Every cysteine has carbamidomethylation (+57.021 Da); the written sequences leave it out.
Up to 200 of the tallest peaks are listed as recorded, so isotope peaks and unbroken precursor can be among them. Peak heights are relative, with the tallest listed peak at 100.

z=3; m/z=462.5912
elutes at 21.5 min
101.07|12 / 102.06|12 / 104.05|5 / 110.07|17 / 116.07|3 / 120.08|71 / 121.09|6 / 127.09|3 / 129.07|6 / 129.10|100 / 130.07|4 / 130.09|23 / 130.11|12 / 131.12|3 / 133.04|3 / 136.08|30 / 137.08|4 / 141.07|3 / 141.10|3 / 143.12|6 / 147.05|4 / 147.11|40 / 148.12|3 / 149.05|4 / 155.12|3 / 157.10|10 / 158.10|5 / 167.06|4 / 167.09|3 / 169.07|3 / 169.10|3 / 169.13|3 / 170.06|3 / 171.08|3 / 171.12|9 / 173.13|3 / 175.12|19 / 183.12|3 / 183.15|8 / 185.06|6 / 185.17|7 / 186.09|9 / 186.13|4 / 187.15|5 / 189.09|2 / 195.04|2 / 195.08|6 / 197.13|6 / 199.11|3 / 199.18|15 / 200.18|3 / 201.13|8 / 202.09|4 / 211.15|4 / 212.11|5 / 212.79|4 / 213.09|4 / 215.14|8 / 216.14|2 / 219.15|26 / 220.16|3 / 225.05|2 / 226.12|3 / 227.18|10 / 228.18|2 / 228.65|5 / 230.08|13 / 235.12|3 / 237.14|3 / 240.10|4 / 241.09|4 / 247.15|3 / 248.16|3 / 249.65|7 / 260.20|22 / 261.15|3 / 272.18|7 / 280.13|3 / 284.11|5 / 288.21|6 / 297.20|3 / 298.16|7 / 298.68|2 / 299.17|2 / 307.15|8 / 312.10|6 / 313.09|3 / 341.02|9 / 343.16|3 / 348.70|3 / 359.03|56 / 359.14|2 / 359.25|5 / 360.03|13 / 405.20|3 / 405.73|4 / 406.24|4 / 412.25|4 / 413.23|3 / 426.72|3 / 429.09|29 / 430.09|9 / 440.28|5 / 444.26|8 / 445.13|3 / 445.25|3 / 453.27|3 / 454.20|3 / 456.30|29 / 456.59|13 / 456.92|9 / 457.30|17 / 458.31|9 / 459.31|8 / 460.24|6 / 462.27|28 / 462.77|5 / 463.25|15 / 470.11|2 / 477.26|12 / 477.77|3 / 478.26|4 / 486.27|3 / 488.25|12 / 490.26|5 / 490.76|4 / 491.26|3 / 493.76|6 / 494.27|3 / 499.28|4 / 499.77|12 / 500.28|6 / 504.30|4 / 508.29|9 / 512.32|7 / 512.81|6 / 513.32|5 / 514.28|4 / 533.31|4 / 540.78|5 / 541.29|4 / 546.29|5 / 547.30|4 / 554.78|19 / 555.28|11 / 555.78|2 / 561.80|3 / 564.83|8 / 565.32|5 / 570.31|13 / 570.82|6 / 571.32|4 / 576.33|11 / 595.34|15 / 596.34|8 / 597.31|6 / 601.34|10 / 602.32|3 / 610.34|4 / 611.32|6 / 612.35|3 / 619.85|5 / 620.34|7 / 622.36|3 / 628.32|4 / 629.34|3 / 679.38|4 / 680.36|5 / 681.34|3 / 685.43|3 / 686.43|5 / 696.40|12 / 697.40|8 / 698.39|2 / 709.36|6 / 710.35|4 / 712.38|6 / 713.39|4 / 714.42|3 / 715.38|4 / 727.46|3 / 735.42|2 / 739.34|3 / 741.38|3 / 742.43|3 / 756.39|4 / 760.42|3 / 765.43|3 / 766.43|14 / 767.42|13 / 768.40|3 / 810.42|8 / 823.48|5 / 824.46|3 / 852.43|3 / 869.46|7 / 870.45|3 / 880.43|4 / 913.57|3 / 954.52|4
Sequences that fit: {"FVGQMHQQGILK": "95%"}
Precursor error: +16.7 ppm
Matched intensity: 31%
Bond coverage: 8 of 11
From protein: CCR4-NOT transcription complex subunit 1 (CNOT1, A5YKK6)
Protein's organism: Homo sapiens
Neutral mass: 1384.752 Da
Peptide ends: one end was not made by the enzyme
Order not shown by the fragments: G3-Q4, Q7-G9
What each peak is: 147.11 (y1) | 260.20 (y2) | 187.15 (y3^2+) | 686.43 (y6) | 823.48 (y7) | 412.25 (y7^2+) | 954.52 (y8) | 477.77 (y8^2+) | 570.31 (y10^2+) | 619.85 (y11^2+) | 247.15 (b2) | 620.34 (b11^2+) | 129.10 (y1-18) | 130.09 (y1-17) | 561.80 (y10-17^2+) | 554.78 (b10-18^2+) | 611.32 (b11-18^2+) | 219.15 (a2) | 456.59 (prec-18^3+) | 299.17 (internal-QGI) | 101.07 (Q immonium) | 104.05 (M immonium) | 110.07 (H immonium) | 120.08 (F immonium) | 121.09 (F immonium 13C) | 130.11 (y1-18 13C) | 148.12 (y1 13C) | 220.16 (a2 13C) | 456.92 (prec-18^3+ 13C) | 555.28 (b10-18^2+ 13C) | 570.82 (y10^2+ 13C) | 571.32 (y10^2+ 13C2)

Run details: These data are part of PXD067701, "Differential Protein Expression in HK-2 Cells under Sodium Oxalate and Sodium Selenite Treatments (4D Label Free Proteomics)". The specimen is from Homo sapiens. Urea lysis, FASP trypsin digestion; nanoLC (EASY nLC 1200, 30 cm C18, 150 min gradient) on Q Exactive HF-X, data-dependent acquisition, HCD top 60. Sample details: strain: HK-2; material: cells; treatment: sodium oxalate. Proteolytic enzyme: trypsin. For these spectra the fragmentation method was HCD.